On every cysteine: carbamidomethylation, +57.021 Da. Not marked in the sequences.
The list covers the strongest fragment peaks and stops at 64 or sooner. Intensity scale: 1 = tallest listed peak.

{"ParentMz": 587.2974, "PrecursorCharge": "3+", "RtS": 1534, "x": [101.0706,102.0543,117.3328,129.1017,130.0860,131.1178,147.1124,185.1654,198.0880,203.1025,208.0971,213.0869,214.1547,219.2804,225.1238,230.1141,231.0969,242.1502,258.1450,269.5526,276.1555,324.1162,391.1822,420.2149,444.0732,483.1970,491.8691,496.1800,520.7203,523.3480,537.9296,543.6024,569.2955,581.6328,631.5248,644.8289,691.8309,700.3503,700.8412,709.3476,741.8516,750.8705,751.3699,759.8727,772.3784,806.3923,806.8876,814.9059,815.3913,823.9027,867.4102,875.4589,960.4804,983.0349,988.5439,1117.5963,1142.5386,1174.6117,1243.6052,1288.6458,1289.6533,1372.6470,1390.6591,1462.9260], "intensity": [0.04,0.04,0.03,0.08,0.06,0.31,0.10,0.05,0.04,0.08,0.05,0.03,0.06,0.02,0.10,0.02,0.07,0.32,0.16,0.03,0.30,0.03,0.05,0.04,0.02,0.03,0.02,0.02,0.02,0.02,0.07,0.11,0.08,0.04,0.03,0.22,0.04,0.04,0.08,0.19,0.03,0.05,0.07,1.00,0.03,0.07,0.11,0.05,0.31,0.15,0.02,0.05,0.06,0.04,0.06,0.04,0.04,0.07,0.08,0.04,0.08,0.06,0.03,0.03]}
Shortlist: {"LQTENGELSRQLDEK": "99%"}
Mods: none
Elemental formula: C72H122N22O29
Theoretical neutral mass: 1758.8748 Da
Precursor mass error: -2.5 ppm
Cleavages seen: 10 of 14
Source protein: Myosin-7 (MYH7, P12883)
Location: 1280-1294
Observed mass: 1758.870 Da
Residues whose order the peaks leave open: G6-E7, S9-L12
Annotated peaks:
| m/z | ion |
|---|---|
| 147.1124 | y1 |
| 276.1555 | y2 |
| 391.1822 | y3 |
| 875.4589 | y7 |
| 988.5439 | y8 |
| 1174.6117 | y10 |
| 1288.6458 | y11 |
| 644.8289 | y11^2+ |
| 709.3476 | y12^2+ |
| 759.8727 | y13^2+ |
| 823.9027 | y14^2+ |
| 242.1502 | b2 |
| 129.1017 | y1-H2O |
| 130.0860 | y1-NH3 |
| 258.1450 | y2-H2O |
| 700.3503 | y12-H2O^2+ |
| 700.8412 | y12-NH3^2+ |
| 750.8705 | y13-H2O^2+ |
| 815.3913 | y14-NH3^2+ |
| 225.1238 | b2-NH3 |
| 214.1547 | a2 |
| 203.1025 | int. TE-CO |
| 213.0869 | int. TE-H2O |
| 230.1141 | int. QT |
| 231.0969 | int. TE |
| 101.0706 | immonium Q |
| 102.0543 | immonium E |
| 751.3699 | y13-H2O^2+ 13C |

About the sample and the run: The biological material was derived from Homo sapiens. Protease for the digest: trypsin. Fragmentation = HCD.